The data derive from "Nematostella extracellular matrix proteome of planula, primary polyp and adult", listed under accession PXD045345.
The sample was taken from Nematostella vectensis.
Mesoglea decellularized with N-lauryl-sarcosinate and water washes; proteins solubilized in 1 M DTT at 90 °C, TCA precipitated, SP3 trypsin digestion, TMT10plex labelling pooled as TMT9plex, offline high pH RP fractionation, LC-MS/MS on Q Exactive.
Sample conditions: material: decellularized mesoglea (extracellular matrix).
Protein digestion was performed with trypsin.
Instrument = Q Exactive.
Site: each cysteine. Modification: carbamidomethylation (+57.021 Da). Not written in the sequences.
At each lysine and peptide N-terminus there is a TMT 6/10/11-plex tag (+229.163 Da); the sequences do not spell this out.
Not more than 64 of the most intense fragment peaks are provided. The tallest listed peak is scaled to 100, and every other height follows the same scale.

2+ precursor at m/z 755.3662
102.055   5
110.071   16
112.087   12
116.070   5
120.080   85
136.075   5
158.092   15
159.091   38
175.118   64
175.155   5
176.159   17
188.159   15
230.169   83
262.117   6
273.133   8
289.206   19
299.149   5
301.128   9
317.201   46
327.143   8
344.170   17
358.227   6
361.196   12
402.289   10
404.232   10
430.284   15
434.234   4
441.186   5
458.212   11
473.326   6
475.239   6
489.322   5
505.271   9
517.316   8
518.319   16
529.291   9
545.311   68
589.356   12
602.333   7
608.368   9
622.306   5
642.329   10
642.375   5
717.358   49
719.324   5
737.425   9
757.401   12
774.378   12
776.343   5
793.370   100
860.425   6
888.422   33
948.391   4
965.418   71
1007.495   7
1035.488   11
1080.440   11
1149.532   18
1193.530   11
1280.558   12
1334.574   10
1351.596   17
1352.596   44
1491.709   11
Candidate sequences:
  SLDGDGNFNWR (confident)
PTMs: only the fixed ones; Monoisotopic mass: 1508.7211 Da; Error: -2.2 ppm; Matched intensity: 75%; Bond coverage: 10 of 10; From protein: C2 domain-containing protein (NEMVEDRAFT_v1g98802, A7RZG6); Taxon: Nematostella vectensis
Annotated peaks:
R-17 immonium 112.087
F immonium 120.080
y1-17 158.092
W immonium 159.091
y1 175.118
intact tag 230.169
internal-NF 262.117
internal-NW-28 273.133
a1 289.206
internal-NW 301.128
b1 317.201
y2-17 344.170
y2 361.196
a2 402.289
b2 430.284
y3-17 458.212
y3 475.239
a3 517.316
b3 545.311
b4 602.333
y4 622.306
b5 717.358
y5-17 719.324
b6 774.378
y6-17 776.343
y6 793.370
a7 860.425
b7 888.422
y8-17 948.391
y8 965.418
a8 1007.495
b8 1035.488
y9 1080.440
b9 1149.532
y10 1193.530